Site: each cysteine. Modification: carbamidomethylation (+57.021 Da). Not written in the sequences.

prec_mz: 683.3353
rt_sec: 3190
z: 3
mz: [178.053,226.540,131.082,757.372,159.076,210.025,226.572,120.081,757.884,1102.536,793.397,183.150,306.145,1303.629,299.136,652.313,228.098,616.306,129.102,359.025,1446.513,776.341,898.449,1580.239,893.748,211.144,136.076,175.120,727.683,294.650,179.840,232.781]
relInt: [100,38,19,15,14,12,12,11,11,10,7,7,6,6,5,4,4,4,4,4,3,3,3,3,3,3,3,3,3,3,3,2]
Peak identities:
m/z 616.306: y_5
m/z 776.341: y_6 +C
m/z 1102.536: y_9 +PTK
m/z 1303.629: y_11 +SN
m/z 652.313: y_11++
m/z 757.372: y_13++ +PI
m/z 159.076: b_2 +SA
m/z 129.102: y_1-H2O
m/z 228.098: b_3-H2O
m/z 299.136: b_4-H2O
m/z 131.082: a_2
m/z 306.145: int(SAF)
m/z 120.081: immonium F
Peptide call: SASAFAPISNPTKCPWGEK
Estimated confidence: probable, 90%
Lower-ranked matches: none
Modified residues: only the fixed ones; Calculated mass: 2046.9833 Da; Explained intensity: 32%; Bonds covered: 6 of 18; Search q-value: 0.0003; Neutral mass: 2046.984 Da; Order taken from the database: S1-A2, S3-A6, P7-I8, S9-N10, P11-K13, P15-K19

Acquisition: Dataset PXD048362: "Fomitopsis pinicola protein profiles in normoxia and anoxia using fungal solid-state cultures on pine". The sample was sourced from Fomitopsis pinicola. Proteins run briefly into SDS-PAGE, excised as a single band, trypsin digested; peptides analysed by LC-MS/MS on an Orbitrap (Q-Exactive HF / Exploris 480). Proteins were cut into peptides with trypsin. These spectra were measured on Orbitrap Exploris 480.